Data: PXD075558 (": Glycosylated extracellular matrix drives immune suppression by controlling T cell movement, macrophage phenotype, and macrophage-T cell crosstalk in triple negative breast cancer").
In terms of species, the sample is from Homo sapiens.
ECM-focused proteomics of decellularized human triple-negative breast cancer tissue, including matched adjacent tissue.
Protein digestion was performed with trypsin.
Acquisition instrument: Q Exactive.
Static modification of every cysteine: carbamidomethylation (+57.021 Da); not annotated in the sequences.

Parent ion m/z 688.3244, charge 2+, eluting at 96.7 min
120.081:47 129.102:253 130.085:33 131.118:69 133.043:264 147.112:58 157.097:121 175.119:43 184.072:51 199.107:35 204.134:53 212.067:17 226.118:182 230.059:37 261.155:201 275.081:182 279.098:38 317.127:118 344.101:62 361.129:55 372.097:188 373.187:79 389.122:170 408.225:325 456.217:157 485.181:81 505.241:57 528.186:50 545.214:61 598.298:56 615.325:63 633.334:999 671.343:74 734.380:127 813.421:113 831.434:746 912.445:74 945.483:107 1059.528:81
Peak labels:
| m/z | ion |
|---|---|
| 120.081 | imm F |
| 129.102 | a1 |
| 130.085 | y1-NH3 |
| 133.043 | imm C(cam) |
| 147.112 | y1 |
| 157.097 | b1 |
| 199.107 | int. PT |
| 204.134 | y2 |
| 226.118 | int. PQ |
| 261.155 | y3 |
| 275.081 | int. CN |
| 317.127 | b2 |
| 373.187 | int. PQF |
| 389.122 | int. CNN |
| 408.225 | y4 |
| 528.186 | b4-NH3 |
| 545.214 | b4 |
| 633.334 | y6 |
| 734.380 | y7 |
| 813.421 | y8-H2O |
| 831.434 | y8 |
| 945.483 | y9 |
| 1059.528 | y10 |
Candidate: [Carbamyl]-LCNNPTPQFGGK (prob. 0.85); else something unlisted (prob. 0.15)
PTMs: carbamylation on the N-terminus
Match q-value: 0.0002
Observed mass: 1374.634 Da
Order taken from the database: P7-Q8